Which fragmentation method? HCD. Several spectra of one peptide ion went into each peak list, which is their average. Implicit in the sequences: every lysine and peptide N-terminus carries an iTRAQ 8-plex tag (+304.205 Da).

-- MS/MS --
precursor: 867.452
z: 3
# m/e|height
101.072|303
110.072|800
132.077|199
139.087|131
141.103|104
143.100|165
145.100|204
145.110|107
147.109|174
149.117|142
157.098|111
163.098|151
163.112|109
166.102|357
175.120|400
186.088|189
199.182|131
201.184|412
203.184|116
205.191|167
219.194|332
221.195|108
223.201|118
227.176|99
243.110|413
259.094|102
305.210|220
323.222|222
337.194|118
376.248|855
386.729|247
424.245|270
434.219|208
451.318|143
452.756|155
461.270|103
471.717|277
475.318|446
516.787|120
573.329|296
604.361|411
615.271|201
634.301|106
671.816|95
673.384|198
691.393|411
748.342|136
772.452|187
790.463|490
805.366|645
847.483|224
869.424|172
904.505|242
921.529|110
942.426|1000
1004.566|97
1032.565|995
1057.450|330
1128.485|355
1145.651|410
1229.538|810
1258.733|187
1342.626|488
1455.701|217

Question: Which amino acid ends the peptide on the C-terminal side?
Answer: Arginine (R)

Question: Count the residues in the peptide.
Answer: It contains 22 residues.

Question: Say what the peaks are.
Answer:
- y8+, 942.426
- b8+, 1032.565
- b1+, 376.248
- y11+, 1229.538
- imm H, 110.072
- y7+, 805.366
- b5+, 790.463
- y12+, 1342.626
- b2+, 475.318
- int(GGQ), 243.110
- b3+, 604.361
- b4+, 691.393
- b9+, 1145.651
- y1+, 175.120
- y10+, 1128.485
- y9+, 1057.450
- imm Q, 101.072
- y8++, 471.717
- b7+, 904.505
- b6+, 847.483
- tag ion, 305.210
- y13+, 1455.701
- y3+, 434.219
- y11++, 615.271
- b4-H2O+, 673.384
- int(GQ), 186.088
- b5-H2O+, 772.452
- b10+, 1258.733
- y6+, 748.342
- int(LL-CO), 199.182
- int(VG), 157.098
- y5+, 634.301
- int(LL), 227.176
- a8+, 1004.566
- y12++, 671.816

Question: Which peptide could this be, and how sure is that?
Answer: AVESVGGQLLITADHGNAEQMR (very strong)

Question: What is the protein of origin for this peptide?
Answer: 2,3-bisphosphoglycerate-independent phosphoglycerate mutase (gpmI, P37689), residues 431 to 452.